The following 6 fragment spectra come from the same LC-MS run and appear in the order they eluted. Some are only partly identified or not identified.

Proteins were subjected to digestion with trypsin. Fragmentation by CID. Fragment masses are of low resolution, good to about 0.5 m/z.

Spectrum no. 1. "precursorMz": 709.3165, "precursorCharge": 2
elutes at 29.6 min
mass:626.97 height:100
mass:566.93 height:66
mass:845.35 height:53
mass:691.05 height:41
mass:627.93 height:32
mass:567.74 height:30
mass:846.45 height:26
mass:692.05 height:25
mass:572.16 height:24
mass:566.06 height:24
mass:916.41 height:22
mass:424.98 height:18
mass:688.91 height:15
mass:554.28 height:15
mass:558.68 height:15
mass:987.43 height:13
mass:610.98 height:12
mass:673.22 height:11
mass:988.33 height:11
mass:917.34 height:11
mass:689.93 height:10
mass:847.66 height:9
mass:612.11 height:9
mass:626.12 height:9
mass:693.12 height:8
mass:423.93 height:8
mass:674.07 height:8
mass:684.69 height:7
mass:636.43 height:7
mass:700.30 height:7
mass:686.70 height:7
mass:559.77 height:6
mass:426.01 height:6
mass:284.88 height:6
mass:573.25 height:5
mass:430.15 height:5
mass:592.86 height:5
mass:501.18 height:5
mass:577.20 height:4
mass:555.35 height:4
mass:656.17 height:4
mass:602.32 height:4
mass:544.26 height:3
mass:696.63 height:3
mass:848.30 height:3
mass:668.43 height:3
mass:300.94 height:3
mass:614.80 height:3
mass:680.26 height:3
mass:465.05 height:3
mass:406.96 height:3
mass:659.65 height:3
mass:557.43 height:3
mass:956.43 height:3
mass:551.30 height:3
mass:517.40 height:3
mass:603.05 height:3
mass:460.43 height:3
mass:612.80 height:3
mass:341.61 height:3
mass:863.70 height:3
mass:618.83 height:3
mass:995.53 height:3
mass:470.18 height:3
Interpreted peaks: 845.35 is y9, 916.41 is y10 +A, 987.43 is y11 +A, 501.18 is b6, 572.16 is b7 +A, 554.28 is b7-18, 555.35 is b7-18 M+1, 573.25 is b7 M+1, 846.45 is y9 M+1, 917.34 is y10 M+1
Best hit: GGDSLAAPDADDAGGK picked at isotope +1 - 70%

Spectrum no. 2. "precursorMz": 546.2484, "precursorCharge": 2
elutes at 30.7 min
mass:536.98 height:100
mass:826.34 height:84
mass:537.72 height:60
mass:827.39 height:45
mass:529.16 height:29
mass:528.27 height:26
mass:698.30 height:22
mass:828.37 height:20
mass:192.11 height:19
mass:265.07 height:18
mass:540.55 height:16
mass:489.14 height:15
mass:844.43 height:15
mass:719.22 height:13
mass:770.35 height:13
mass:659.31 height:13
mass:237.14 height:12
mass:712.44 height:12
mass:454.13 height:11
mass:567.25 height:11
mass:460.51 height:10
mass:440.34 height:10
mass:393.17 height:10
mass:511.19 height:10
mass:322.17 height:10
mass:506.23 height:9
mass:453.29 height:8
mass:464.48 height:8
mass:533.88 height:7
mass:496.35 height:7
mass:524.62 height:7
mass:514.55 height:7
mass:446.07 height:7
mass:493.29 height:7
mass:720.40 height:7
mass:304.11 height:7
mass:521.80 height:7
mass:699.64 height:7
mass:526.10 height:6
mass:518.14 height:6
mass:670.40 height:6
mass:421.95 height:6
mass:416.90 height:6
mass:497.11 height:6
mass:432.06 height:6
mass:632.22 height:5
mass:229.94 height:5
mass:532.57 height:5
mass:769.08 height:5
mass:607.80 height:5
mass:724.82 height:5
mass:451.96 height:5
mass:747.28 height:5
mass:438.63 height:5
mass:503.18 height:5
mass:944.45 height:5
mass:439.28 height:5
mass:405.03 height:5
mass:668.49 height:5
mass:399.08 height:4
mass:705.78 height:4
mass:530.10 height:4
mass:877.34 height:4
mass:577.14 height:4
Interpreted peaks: 567.25 is y5, 698.30 is y6 +M, 826.34 is y8 +GA, 265.07 is b2 +YT, 322.17 is b3 +G, 393.17 is b4 +A, 944.45 is b9, 304.11 is b3-18, 506.23 is b5-18, 237.14 is a2, 536.98 is prec-18^2, 537.72 is prec-17^2, 827.39 is y8 M+1
Best hit: YTGAMDAYAK picked at isotope +1 - 99%
Chemical formula: C48H71N11O16S
Calculated monoisotopic mass: 1089.4801 Da
Explained intensity: 47%

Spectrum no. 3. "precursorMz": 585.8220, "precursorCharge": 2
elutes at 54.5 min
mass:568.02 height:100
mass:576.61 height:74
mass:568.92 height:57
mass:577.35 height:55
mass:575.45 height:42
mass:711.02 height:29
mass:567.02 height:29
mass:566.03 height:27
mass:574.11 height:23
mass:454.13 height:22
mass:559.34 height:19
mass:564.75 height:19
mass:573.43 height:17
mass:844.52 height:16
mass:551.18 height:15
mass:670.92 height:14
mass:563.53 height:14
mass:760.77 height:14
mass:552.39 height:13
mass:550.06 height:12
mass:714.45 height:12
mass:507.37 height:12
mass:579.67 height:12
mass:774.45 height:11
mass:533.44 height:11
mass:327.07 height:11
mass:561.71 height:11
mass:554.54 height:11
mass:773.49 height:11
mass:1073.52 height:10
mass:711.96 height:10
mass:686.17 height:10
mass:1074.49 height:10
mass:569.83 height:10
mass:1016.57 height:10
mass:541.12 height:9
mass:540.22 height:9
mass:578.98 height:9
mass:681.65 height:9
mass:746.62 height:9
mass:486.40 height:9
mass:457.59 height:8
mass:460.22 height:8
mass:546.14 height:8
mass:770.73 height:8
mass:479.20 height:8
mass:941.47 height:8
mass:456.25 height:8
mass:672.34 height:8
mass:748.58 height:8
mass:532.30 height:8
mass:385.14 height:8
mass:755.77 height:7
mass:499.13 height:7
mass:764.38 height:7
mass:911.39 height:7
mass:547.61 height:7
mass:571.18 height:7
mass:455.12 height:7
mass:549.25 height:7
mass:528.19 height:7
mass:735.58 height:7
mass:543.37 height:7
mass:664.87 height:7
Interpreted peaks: 559.34 is y5, 672.34 is y6 +L, 773.49 is y7 +T, 844.52 is y8 +A, 1016.57 is y10 +GD, 1073.52 is y11 +G, 327.07 is b4, 499.13 is b6 +AT, 911.39 is b10, 576.61 is prec-18^2
Best hit: PGGDATLGELLK - 99%
Chemical formula: C51H87N13O18
Calculated monoisotopic mass: 1169.6292 Da
Explained intensity: 17%

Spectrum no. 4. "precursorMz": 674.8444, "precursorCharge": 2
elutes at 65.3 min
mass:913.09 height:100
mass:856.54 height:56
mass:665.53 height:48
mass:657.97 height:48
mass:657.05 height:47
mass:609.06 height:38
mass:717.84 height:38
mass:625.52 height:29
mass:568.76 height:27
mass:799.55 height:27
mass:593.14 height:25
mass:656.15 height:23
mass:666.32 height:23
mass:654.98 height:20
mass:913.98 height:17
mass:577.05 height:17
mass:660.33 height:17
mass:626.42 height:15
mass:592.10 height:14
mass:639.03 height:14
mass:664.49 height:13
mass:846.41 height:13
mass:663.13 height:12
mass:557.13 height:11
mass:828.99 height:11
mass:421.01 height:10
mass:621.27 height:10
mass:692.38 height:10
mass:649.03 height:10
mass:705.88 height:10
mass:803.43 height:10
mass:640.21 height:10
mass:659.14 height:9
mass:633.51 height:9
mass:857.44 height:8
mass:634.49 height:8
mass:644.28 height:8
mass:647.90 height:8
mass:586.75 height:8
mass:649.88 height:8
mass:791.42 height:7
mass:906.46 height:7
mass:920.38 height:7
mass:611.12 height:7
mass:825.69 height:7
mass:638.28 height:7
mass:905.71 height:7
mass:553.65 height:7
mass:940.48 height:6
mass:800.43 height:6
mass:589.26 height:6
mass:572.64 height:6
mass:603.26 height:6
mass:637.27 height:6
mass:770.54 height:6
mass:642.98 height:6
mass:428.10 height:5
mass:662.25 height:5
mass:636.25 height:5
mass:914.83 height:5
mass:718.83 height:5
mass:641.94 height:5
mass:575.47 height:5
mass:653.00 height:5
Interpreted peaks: 621.27 is y5, 692.38 is y6 +A, 791.42 is y7 +V, 920.38 is y8 +E, 639.03 is y11^2 +GLW, 428.10 is b4, 557.13 is b5 +E, 656.15 is b6 +V, 603.26 is y5-18, 638.28 is b6-18, 665.53 is prec-18^2
Best hit: AGLWEVANQFGR picked at isotope +1 - 55%

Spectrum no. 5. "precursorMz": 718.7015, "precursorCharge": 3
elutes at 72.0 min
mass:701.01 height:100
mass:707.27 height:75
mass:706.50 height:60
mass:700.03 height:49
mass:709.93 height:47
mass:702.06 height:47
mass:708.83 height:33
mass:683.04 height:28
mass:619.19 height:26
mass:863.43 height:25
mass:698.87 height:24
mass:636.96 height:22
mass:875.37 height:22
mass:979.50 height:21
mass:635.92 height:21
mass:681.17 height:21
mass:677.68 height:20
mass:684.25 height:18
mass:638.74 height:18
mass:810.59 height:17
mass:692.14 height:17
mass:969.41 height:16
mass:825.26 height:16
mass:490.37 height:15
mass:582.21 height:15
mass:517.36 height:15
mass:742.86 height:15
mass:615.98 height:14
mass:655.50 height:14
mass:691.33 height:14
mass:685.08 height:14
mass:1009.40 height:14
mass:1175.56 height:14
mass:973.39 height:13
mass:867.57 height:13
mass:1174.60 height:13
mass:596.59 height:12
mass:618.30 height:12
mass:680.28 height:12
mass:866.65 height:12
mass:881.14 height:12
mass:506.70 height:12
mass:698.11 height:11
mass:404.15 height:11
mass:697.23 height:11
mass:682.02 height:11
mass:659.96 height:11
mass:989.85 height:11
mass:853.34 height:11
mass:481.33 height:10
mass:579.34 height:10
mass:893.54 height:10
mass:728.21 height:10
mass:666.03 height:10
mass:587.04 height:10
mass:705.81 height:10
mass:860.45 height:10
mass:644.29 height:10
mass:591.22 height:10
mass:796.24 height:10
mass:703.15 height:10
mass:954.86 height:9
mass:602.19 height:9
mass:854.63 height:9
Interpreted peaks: 404.15 is y4, 517.36 is y5 +I, 680.28 is y6 +Y, 979.50 is y9 +PTT, 860.45 is b8, 973.39 is b9 +L, 1174.60 is b11 +SN, 875.37 is b16^2
Best hit: TPTEVNAFLSNPTTYISAAR picked at isotope +1 - 85%
Chemical formula: C95H149N25O32
Calculated monoisotopic mass: 2152.0800 Da
Explained intensity: 10%

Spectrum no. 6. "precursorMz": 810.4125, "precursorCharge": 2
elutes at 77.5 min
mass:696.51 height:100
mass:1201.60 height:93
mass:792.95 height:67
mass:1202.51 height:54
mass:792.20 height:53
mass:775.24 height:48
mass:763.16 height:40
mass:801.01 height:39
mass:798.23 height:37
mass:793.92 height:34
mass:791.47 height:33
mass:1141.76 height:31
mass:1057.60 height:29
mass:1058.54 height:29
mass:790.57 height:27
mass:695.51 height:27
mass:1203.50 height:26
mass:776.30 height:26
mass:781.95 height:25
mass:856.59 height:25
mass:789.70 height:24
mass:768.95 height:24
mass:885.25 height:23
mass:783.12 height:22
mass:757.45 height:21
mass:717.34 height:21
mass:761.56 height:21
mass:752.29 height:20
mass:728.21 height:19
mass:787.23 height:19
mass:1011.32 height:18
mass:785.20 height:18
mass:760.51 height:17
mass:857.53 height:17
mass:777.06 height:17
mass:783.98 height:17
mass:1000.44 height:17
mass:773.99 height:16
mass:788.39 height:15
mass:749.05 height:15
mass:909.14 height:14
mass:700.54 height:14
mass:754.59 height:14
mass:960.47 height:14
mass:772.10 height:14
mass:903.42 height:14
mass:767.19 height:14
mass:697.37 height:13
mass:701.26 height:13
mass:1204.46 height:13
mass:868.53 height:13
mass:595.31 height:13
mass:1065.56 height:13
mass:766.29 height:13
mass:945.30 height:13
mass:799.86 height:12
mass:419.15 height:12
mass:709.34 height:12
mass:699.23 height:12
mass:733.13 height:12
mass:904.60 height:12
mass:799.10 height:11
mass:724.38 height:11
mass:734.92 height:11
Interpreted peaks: 960.47 is y8, 1057.60 is y9 +P, 801.01 is prec-18^2
Best hit: EAVDFPAIQELMQK picked at isotope +1 - 20% / EAVDFPALQELMQK picked at isotope +1 - 20% / MRQNSATGGLSWRR - 10%